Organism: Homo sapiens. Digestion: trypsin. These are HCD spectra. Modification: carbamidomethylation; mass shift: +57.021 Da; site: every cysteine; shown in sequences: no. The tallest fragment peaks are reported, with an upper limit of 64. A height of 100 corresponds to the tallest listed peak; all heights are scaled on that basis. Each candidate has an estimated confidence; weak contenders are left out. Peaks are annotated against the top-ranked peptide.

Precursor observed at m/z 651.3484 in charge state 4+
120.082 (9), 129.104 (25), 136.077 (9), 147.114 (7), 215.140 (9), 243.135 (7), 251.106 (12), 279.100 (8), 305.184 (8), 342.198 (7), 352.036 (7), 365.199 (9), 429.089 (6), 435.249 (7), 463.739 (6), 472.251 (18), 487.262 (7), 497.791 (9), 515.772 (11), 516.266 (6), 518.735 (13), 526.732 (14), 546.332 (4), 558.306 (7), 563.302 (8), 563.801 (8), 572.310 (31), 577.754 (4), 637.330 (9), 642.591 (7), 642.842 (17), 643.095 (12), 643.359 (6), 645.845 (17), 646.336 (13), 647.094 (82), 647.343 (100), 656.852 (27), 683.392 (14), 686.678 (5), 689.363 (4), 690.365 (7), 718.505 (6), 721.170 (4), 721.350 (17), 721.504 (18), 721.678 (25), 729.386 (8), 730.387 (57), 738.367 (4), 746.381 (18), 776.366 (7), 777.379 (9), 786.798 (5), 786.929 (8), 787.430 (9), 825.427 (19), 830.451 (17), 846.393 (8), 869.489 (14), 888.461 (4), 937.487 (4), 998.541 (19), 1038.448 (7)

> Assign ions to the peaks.
- immonium F, 120.082
- y1-H2O, 129.104
- y1, 147.114
- int. IE-CO, 215.140
- int. IE, 243.135
- y3, 305.184
- y6(2+), 342.198
- b6(2+), 365.199
- y8(2+), 435.249
- b8-NH3(2+), 463.739
- b8(2+), 472.251
- y13(3+), 487.262
- b9(2+), 515.772
- y5, 546.332
- b10-H2O(2+), 563.302
- b10-NH3(2+), 563.801
- b10(2+), 572.310
- b11-NH3(2+), 637.330
- b11(2+), 645.845
- parent-NH3(4+), 647.094
- parent-NH3(4+) M+1, 647.343
- y12(2+), 656.852
- y6, 683.392
- b12(2+), 689.363
- b6, 729.386
- y13(2+), 730.387
- b13(2+), 746.381
- y14(2+), 786.929
- y14(2+) M+1, 787.430
- y22(3+), 825.427
- y15(2+), 830.451
- y8, 869.489
- y17(2+), 937.487
- y9, 998.541

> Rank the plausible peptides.
KTDRLDVDSLFSNIESVHQISAK (firm, 99%)

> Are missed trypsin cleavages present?
Cleavage was missed after K1 and R4, for a total of 2.

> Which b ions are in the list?
b6, b8, b9, b10, b11, b12 and b13.

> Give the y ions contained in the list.
y1, y3, y5, y6, y8, y9, y12, y13, y14, y15, y17 and y22.